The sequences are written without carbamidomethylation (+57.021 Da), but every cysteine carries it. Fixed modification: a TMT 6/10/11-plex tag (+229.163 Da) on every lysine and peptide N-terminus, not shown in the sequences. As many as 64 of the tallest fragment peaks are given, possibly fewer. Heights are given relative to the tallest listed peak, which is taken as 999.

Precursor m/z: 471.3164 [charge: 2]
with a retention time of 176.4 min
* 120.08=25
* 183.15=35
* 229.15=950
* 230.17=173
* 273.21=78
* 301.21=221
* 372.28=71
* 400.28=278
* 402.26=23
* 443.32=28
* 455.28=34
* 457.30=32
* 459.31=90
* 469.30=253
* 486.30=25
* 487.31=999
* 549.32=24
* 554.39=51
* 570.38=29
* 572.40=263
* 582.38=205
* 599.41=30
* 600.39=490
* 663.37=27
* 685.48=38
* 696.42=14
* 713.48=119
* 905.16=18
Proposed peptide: AVSILPL (98%)
Mods: only the fixed ones
Theoretical neutral mass: 940.6160 Da
Precursor mass error: +2.4 ppm
Explained intensity: 91%
Protein match: WW domain-binding protein 11 (WBP11, Q9Y2W2)
Protein positions: 179-185
Protein's organism: Homo sapiens
Termini: one end was not made by the enzyme
Peak assignments: y2 (229.15), b1 (301.21), b2 (400.28), b3 (487.31), b4 (600.39), b5 (713.48), b3-H2O (469.30), b4-H2O (582.38), a1 (273.21), a2 (372.28), a3 (459.31), a4 (572.40), a5 (685.48), cleaved tag (230.17)

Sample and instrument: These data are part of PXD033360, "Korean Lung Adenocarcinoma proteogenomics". The material is from Homo sapiens. The sample: material: lung tissue; clinical group: never-smoker lung adenocarcinoma without EGFR or ALK alteration; extract: tryptic peptides, high-pH reversed-phase fraction, global proteome; fraction: 19. Cleavage enzyme: trypsin. Peptides were fragmented with HCD and the spectra were recorded on Q Exactive.